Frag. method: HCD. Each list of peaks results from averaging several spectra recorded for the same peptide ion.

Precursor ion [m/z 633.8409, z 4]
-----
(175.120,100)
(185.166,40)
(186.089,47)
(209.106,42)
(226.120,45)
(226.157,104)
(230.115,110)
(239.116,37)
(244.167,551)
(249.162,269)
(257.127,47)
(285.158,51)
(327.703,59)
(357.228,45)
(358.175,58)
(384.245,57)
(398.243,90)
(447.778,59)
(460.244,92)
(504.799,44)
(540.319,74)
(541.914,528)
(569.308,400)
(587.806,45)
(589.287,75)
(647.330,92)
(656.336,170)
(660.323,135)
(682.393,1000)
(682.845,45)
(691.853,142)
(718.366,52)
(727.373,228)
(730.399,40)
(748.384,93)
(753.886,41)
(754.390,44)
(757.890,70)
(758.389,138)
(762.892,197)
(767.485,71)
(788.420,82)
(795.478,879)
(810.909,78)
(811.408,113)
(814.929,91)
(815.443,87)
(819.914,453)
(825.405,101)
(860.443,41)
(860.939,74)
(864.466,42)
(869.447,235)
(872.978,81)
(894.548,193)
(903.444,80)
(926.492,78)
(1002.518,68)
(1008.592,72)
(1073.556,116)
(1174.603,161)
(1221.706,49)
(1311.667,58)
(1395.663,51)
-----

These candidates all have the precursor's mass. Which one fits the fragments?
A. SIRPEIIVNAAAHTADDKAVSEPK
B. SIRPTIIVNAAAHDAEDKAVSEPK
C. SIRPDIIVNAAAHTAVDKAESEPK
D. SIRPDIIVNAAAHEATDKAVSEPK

SIRPDIIVNAAAHTAVDKAESEPK (C).

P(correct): 99%
Peak annotations: 244.17 y2, 460.24 y4, 589.29 y5, 660.32 y6, 788.42 y7, 903.44 y8, 1002.52 y9, 1073.56 y10, 1174.60 y11, 587.81 y11++, 1311.67 y12, 656.34 y12++, 691.85 y13++, 727.37 y14++, 762.89 y15++, 819.91 y16++, 869.45 y17++, 357.23 b3, 569.31 b5, 285.16 b5++, 682.39 b6, 795.48 b7, 398.24 b7++, 894.55 b8, 447.78 b8++, 1008.59 b9, 504.80 b9++, 540.32 b10++, 1221.71 b12, 872.98 b17++, 226.16 y2-H2O, 647.33 y12-H2O++, 682.85 y13-H2O++, 718.37 y14-H2O++, 753.89 y15-H2O++, 810.91 y16-H2O++, 811.41 y16-NH3++, 860.44 y17-H2O++, 860.94 y17-NH3++, 864.47 b17-NH3++, 767.49 a7, 186.09 internal NA, 209.11 internal AH, 239.12 internal HT, 257.13 internal NAA, 754.39 y15-H2O++ 13C